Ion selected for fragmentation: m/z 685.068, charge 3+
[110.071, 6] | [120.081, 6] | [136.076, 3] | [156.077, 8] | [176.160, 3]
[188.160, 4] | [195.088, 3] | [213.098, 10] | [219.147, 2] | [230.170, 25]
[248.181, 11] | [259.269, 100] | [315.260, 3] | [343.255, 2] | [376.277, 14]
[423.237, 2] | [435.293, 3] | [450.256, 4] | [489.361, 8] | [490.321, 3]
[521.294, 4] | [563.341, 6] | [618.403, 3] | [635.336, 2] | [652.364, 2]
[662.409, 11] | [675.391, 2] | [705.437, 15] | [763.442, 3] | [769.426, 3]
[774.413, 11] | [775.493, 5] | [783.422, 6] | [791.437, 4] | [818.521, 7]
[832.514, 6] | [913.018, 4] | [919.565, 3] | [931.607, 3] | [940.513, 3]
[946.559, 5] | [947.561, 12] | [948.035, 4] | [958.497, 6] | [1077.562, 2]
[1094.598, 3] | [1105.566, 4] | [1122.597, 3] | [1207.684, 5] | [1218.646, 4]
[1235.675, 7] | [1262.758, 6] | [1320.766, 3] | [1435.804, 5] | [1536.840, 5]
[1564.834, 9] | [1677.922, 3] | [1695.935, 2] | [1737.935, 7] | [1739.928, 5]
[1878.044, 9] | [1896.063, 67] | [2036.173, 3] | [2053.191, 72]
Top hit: (+229.16)-GYANRPSFLISEIK(+229.16) (0.99)
PTMs: a TMT 6/10/11-plex tag on the N-terminus and a TMT 6/10/11-plex tag on K14; Elemental formula: C89[13C]8H155N21[15N]2O25; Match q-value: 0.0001; Organism: Bacillus subtilis; Precursor neutral mass: 2052.182 Da; Residues whose order the peaks leave open: G1-Y2, P6-F8
Labelled peaks:
2053.191  parent
230.170  intact tag
705.437  y4
376.277  y1
774.413  b5-NH3
1564.834  b12
489.361  y2
1235.675  b9
818.521  y5
120.081  Imm-F
958.497  b7-NH3
1262.758  y9
1536.840  a12
1435.804  b11
1207.684  a9
1105.566  b8-NH3
791.437  b5
1218.646  b9-NH3
450.256  b2
521.294  b3
618.403  y3
1122.597  b8
136.076  Imm-Y
1677.922  b13
931.607  y6
763.442  a5
1094.598  a8
635.336  b4

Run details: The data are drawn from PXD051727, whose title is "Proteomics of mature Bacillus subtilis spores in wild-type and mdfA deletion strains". This sample is of Bacillus subtilis PY79 origin. Sample conditions: strain: PY79; material: mature spores; extract: high pH reversed-phase peptide fraction; fraction: 6. The proteins had been digested by trypsin. The instrument used was Orbitrap Fusion.